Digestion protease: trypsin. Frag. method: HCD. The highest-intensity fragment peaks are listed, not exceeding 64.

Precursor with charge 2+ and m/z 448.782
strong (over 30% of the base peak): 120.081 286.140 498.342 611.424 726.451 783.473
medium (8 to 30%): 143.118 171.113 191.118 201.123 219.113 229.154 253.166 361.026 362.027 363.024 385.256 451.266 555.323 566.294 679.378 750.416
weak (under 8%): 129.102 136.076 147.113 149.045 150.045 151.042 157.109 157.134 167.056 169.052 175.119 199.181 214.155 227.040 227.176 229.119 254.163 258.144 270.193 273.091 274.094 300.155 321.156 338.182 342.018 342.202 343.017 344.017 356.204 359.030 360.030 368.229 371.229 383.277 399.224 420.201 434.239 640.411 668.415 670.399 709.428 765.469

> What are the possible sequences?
{"LGDILRPL": "confident"}

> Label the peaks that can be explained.
* 783.473 = y7
* 498.342 = y4
* 726.451 = y6
* 611.424 = y5
* 286.140 = b3
* 171.113 = b2
* 229.154 = y2
* 385.256 = y3
* 143.118 = a2
* 201.123 = int(DI-CO)
* 371.229 = a4
* 383.277 = int(ILR)
* 270.193 = int(LR)
* 229.119 = int(DI)
* 368.229 = y3-NH3
* 668.415 = b6
* 399.224 = b4
* 765.469 = b7
* 342.202 = int(DIL)
* 227.176 = int(IL)
* 258.144 = a3
* 709.428 = y6-NH3
* 199.181 = int(IL-CO)
* 254.163 = int(RP)
* 640.411 = a6

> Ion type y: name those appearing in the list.
y2, y3, y4, y5, y6 and y7.

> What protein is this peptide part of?
Photosystem II reaction center protein H (psbH, A0A0R6M4X5, Undaria pinnatifida), residues 7 to 14; number of other genes with the same peptide: 1.

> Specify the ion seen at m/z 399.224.
At m/z 399.224 the ion is b4, which denotes the first 4 residues (LGDI), charge 1+.

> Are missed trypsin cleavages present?
No, none.